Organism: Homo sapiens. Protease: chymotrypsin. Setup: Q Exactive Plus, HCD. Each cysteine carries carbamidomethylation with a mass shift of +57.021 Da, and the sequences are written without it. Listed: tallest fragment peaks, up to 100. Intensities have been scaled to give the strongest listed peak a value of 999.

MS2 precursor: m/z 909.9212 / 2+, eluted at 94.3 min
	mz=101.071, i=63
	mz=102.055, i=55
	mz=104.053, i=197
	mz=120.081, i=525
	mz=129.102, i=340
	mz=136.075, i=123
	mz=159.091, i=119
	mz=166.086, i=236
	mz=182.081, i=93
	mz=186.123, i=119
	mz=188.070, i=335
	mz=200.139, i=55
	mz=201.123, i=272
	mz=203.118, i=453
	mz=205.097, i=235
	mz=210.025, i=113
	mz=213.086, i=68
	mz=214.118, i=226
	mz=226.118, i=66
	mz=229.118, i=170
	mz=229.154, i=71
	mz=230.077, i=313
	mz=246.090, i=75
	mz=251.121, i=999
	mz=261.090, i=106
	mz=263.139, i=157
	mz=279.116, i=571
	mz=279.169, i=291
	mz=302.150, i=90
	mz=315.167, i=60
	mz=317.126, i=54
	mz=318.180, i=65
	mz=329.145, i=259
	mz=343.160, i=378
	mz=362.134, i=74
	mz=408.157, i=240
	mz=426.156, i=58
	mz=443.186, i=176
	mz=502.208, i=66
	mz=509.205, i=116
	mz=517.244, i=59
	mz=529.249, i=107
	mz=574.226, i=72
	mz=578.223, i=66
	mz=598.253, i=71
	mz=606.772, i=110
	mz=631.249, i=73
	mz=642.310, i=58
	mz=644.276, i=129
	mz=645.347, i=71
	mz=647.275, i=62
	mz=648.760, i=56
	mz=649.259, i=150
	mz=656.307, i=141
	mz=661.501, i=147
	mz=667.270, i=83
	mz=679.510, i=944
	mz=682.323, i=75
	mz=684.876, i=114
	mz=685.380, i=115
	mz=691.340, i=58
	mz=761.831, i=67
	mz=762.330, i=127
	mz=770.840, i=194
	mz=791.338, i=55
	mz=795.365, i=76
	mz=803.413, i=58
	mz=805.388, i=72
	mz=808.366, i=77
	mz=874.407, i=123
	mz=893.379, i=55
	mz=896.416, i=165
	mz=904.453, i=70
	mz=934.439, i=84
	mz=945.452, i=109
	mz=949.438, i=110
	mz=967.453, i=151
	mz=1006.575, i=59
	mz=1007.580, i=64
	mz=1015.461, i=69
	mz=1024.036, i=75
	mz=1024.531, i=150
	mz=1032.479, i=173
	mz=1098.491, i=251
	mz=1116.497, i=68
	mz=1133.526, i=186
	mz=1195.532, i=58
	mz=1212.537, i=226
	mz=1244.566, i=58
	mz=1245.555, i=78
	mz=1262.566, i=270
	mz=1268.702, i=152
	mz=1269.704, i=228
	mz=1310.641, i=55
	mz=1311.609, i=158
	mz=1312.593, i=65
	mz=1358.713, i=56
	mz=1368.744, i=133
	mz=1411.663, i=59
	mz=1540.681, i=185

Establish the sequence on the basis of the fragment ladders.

The uncharged mass of the precursor at m/z 909.9212 (2+) is 1817.828 Da.

The y series goes from the C-terminus, and its starting value is water plus a proton (19.018):
y1 166.086: +147.068 = F
y2 279.169: +113.083 = L/I
y(n) 1310.641: +1031.472 = a gap of unknown composition
From the final y ion to the full peptide (MH+): 508.19 = a gap of unknown composition

b ladder (N-terminus first), start = proton (1.007):
b2 279.116: +278.109 = tentatively D + Y, or F + M, order unknown
b3 408.157: +129.041 = E
b4 509.205: +101.048 = T
b6 667.270: +158.065 = tentatively A + S, or G + T, order unknown
b7 795.365: +128.095 = K
b8 896.416: +101.051 = T
b9 967.453: +71.037 = A
b10 1098.491: +131.038 = M
b11 1212.537: +114.046 = N
b12 1311.609: +99.072 = V
b14 1540.681: +229.072 = tentatively D + N, order unknown
Mass difference, last b ion to MH+ minus H2O: 260.14 = tentatively F + L/I, order unknown

Partial sequence: [gap 278.109]ET[gap 158.065]KTAMNV[gap 229.072]LF. L stands for leucine or isoleucine, which have the same mass.

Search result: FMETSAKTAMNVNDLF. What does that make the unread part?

278.109: FM, 278.109 by calculation
158.065: SA, 158.069 by calculation
229.072: ND, 229.070 by calculation
Peptide mass: 1817.833 Da (calculated).

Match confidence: very strong, 99%
Peak identities: a2 = 251.12, b2 = 279.12, imm F = 120.08, int NDL = 343.16, y2 = 279.17, int VND = 329.15, b10 = 1098.49, b3 = 408.16, y1 = 166.09, b11 = 1212.54, imm M = 104.05, b14 2+ = 770.84, b14 = 1540.68, int NVND = 443.19, b8 = 896.42, b12 = 1311.61, b9 = 967.45, b6-H2O = 649.26, b12 2+ = 656.31, b14-NH3 2+ = 762.33, b4 = 509.21, b11 2+ = 606.77, b9-H2O = 949.44, b6 = 667.27, b7 = 795.37, int MET = 362.13, b11-NH3 2+ = 598.25, b14-H2O 2+ = 761.83, b5-H2O = 578.22, imm E = 102.06, y12 = 1310.64, int AMN = 317.13